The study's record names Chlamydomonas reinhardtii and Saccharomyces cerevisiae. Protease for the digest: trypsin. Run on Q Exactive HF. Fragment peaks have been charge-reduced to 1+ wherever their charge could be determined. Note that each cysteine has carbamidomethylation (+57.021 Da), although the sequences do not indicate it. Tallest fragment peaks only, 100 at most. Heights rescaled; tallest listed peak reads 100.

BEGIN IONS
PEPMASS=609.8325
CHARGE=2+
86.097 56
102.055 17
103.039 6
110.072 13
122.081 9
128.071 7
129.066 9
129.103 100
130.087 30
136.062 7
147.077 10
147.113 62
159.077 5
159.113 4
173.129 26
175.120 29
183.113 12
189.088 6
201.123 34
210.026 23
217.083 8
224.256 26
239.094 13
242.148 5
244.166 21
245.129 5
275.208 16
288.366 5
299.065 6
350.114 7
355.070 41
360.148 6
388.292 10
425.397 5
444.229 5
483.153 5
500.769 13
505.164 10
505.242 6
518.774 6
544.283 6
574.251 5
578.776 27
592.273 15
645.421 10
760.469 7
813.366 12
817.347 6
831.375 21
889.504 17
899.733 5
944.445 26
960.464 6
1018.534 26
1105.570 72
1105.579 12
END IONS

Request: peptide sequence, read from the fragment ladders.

Neutral precursor mass: 1217.650 Da, from m/z 609.8325 at charge 2+.

The y ladder begins at 19.018 (water plus a proton) and is read from the C-terminus:
y1 147.113: +128.095 = K
y2 275.208: +128.095 = K
y3 388.292: +113.084 = L/I
y5 645.421: +257.129 = a gap that may be A + W, or E + K, or R + T (this step gives no order)
y7 889.504: +244.083 = a gap that may be D + E, or M(+15.99) + P (this step gives no order)
y8 1018.534: +129.030 = E
y9 1105.570: +87.036 = S
Between the last y ion and the whole peptide (MH+): 113.09 = L/I

b series, reading in from the N-terminus, initial value a proton (1.007):
b2 201.123: +200.116 = a gap that may be L/I + S, or T + V (this step gives no order)
b 831.375: +630.252 = a gap, not read here
b 944.445: +113.070 = L/I
Gap between the last b ion and the whole peptide (MH+, less water): 256.20 = a mass that would fit K + K

These steps get as far as LSE[244.083 Da][257.129 Da]LKK, leaving the gaps open. L stands for leucine or isoleucine, which have the same mass.

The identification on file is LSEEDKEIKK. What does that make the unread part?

244.083 Da is ED, whose residues add up to 244.070.
257.129 Da is KE, whose residues add up to 257.138.
Total: 1217.650 Da calculated, 1217.650 Da from the precursor.

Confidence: almost certain, 99%
Peak identities:
129.103	y1-H2O+
1105.570	y9+
147.113	y1+
86.097	imm. L/I
201.123	b2+
130.087	y1-NH3+
944.445	b8+
1018.534	y8+
173.129	a2+
831.375	b7+
889.504	y7+
102.055	imm. E
275.208	y2+
500.769	y8-H2O++
183.113	b2-H2O+
813.366	b7-H2O+
645.421	y5+
388.292	y3+
217.083	internal SE
760.469	y6+
189.088	internal SE-CO
544.283	y9-H2O++